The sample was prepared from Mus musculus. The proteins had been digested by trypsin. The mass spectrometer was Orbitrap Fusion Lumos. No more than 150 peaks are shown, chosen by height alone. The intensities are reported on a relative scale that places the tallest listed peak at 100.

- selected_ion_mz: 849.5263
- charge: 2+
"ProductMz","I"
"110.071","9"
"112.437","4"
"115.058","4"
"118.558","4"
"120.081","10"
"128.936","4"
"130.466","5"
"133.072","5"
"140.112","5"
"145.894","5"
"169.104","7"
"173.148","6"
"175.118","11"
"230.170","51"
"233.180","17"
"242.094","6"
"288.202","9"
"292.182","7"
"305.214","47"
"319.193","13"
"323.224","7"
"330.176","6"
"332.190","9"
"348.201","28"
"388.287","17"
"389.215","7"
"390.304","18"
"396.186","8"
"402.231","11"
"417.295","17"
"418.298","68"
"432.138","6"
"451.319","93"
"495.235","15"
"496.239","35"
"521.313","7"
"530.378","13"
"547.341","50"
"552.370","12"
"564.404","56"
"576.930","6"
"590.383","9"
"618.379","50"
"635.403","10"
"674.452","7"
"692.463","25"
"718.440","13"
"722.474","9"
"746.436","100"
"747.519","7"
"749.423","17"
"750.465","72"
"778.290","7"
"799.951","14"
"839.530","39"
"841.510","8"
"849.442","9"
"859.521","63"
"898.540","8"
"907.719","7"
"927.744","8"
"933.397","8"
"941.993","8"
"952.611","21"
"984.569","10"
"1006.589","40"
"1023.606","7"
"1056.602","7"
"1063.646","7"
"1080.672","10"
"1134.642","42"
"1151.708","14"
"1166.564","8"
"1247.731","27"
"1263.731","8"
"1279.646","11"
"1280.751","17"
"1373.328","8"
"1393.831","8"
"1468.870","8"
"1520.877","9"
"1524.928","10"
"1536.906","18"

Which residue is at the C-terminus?
Lysine, symbol K.

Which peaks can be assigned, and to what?
746.436 b4 | 451.319 y1 | 418.298 b1 | 859.521 b5 | 564.404 y2 | 618.379 b3 | 547.341 b2 | 305.214 whole tag | 1134.642 b7 | 1006.589 b6 | 839.530 y4 | 1247.731 b8 | 692.463 y3 | 952.611 y5 | 390.304 a1 | 1280.751 y8 | 1151.708 y7 | 718.440 a4 | 120.081 imm F | 1080.672 y6 | 590.383 a3 | 1263.731 y8-NH3 | 841.510 b5-H2O | 1063.646 y6-NH3 | 674.452 y3-H2O | 389.215 int(QLF)

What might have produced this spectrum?
#1 (+304.21)-LEAQLFQLK(+304.21) - 0.99

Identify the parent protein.
GRIP and coiled-coil domain-containing protein 2 (Gcc2, Q8CHG3), residues 1460 to 1468.

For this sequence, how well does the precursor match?
That is an error of +0.4 ppm, since the calculated m/z is 849.5259.

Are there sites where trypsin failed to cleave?
No site was missed.